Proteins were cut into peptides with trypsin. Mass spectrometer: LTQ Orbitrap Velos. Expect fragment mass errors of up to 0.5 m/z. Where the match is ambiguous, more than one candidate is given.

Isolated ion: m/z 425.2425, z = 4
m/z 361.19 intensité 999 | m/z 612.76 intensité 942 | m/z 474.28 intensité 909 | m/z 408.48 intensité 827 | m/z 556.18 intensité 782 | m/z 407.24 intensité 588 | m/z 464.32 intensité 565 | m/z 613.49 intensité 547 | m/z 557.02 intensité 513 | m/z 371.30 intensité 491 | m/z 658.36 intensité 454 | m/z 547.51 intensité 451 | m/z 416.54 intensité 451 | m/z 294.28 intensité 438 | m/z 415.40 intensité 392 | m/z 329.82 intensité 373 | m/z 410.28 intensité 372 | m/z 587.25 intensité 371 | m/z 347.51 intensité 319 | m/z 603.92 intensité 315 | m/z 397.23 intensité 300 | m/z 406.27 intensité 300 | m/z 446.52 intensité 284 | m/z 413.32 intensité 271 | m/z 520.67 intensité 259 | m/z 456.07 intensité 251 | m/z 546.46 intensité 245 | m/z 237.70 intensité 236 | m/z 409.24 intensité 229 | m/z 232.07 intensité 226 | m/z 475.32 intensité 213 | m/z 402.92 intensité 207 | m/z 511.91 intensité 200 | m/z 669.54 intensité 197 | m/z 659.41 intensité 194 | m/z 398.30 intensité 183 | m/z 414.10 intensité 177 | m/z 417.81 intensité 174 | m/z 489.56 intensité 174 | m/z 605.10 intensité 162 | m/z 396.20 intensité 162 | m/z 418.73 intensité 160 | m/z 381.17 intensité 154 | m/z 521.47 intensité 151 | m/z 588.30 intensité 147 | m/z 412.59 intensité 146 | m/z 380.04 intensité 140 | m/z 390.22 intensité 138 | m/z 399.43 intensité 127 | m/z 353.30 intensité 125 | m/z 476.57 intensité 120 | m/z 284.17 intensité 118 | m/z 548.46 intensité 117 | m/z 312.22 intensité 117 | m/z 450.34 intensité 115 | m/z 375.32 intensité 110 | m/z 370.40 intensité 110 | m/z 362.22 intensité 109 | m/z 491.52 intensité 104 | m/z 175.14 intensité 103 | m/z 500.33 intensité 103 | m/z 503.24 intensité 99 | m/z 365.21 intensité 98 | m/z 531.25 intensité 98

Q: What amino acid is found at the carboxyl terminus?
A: Arginine, written R.

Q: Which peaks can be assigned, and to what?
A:
175.14 → y1
232.07 → y2
361.19 → y3
474.28 → y4
587.25 → y5
294.28 → y5^2
658.36 → y6
329.82 → y6^2
413.32 → b4
464.32 → b9^2
556.18 → b11^2
612.76 → b12^2
669.54 → b13^2
396.20 → b4-NH3
362.22 → y3 iso1
475.32 → y4 iso1
588.30 → y5 iso1
659.41 → y6 iso1

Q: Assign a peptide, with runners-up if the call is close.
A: LKGNTGENLLALLEGR 0.99

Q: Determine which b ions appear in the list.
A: b4, b9, b11, b12 and b13.

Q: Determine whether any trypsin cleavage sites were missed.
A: 1 altogether: after K2.